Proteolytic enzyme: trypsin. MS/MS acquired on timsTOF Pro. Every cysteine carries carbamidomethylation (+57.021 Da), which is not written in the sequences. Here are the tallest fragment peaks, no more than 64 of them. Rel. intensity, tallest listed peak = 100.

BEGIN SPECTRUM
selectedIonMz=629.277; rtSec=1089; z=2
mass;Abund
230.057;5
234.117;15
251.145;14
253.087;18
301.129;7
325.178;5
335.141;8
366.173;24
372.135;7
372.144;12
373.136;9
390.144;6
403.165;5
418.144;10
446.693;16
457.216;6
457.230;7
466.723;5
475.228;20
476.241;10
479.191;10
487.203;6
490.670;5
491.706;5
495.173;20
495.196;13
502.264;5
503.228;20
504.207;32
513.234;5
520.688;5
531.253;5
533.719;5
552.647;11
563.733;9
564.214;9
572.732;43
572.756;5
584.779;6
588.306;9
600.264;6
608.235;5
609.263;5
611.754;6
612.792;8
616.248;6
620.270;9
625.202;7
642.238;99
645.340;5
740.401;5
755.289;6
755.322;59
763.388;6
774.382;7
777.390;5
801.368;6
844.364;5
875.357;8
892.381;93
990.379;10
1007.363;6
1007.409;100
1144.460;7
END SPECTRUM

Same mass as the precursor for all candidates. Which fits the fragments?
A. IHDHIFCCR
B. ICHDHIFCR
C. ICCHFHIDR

A
A count of matched b and y ions gives 12 for A, 2 for B and 2 for C.

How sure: high, 99%
Ions assigned: 251.145 = b2, 335.141 = y2, 366.173 = b3, 390.144 = int. HDH, 446.693 = y6++, 495.173 = y3, 495.196 = y7-H2O++, 503.228 = b4, 504.207 = y7++, 513.234 = int. DHIF, 563.733 = y8-H2O++, 564.214 = y8-NH3++, 572.732 = y8++, 620.270 = precursor-H2O++, 642.238 = y4, 755.322 = y5, 763.388 = b6, 875.357 = y6-NH3, 892.381 = y6, 990.379 = y7-NH3, 1007.409 = y7, 1144.460 = y8